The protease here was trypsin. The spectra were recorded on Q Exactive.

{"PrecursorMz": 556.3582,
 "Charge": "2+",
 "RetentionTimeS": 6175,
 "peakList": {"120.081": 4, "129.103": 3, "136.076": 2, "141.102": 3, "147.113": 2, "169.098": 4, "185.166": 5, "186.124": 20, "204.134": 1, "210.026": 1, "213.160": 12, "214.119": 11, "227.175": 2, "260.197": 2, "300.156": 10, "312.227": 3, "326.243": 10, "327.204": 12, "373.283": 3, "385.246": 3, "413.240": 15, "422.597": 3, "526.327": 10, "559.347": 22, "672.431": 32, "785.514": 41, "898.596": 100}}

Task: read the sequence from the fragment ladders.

Neutral precursor mass: 1110.702 Da, from m/z 556.3582 at charge 2+.

Reading the y ions from the C-terminus, with water plus a proton (19.018) as the start:
y1 147.113: +128.095 = K
y2 260.197: +113.084 = L/I
y3 373.283: +113.086 = L/I
y 559.347: +186.064 = a gap consistent with W, or A + D, or E + G
y 672.431: +113.084 = L/I
y 785.514: +113.083 = L/I
y 898.596: +113.082 = L/I
From the end of the y ladder to the whole peptide (MH+): 213.11 = a gap consistent with G + R, or N + V

b ladder as read from the N-terminus, with a proton (1.007) as the base:
b2 214.119: +213.112 = a gap consistent with G + R, or N + V
b3 327.204: +113.085 = L/I

Result: (213.112 Da)LLL(186.064 Da)LLK, incomplete where a mass is shown. Any L could be I.

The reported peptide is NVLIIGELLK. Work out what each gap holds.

- NV: calculated 213.111, observed 213.112
- GE: calculated 186.064, observed 186.064
Peptide mass: 1110.701 Da (calculated).

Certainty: high
Labelled peaks:
898.596  y8
785.514  y7
672.431  y6
559.347  y5
186.124  a2
413.240  int IIGE
327.204  b3
213.160  int VL
214.119  b2
326.243  int VLI
300.156  int IGE
185.166  int VL-CO
373.283  y3
129.103  y1-H2O
227.175  int LI
260.197  y2
147.113  y1